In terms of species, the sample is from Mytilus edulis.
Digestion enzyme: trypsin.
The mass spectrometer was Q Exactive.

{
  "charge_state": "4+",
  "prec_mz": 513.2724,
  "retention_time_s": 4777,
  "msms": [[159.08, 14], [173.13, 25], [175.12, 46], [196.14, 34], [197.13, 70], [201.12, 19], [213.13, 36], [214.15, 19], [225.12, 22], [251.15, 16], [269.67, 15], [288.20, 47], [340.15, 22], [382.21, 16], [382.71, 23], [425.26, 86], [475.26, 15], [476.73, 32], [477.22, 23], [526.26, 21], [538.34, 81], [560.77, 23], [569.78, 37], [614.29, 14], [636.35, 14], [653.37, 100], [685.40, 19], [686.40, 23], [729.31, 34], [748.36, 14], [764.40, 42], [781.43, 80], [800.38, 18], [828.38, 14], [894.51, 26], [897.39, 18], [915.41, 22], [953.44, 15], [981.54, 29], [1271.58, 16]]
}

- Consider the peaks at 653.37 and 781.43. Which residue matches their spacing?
  Subtraction gives 128.06, which matches the residue mass of glutamine (Q) (128.06).

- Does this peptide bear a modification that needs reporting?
  Negative.

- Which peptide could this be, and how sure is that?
  QLDAEREQVSLQDIHLR (99%)

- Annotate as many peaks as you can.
  173.13 is int SL-CO, 175.12 is y1, 201.12 is int SL, 213.13 is y3(2+), 214.15 is a2, 225.12 is b2-NH3, 251.15 is int IH, 269.67 is y4(2+), 288.20 is y2, 340.15 is b3-NH3, 382.21 is y6-H2O(2+), 382.71 is y6-NH3(2+), 425.26 is y3, 476.73 is b8-H2O(2+), 477.22 is b8-NH3(2+), 526.26 is b9-H2O(2+), 538.34 is y4, 569.78 is b10-H2O(2+), 636.35 is y5-NH3, 653.37 is y5, 748.36 is b13-NH3(2+), 764.40 is y6-NH3, 781.43 is y6, 894.51 is y7, 981.54 is y8

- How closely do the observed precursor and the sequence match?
  +0.1 ppm, based on a calculated m/z of 513.2724.

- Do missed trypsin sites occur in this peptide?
  1 in total, after R6.

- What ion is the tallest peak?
  The ion at m/z 653.37 is y5, corresponding to the last 5 residues (DIHLR), charge 1+.

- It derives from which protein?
  Wiskott-Aldrich syndrome protein family member (MEDL_65504, A0A8S3VA01), residues 61 to 77.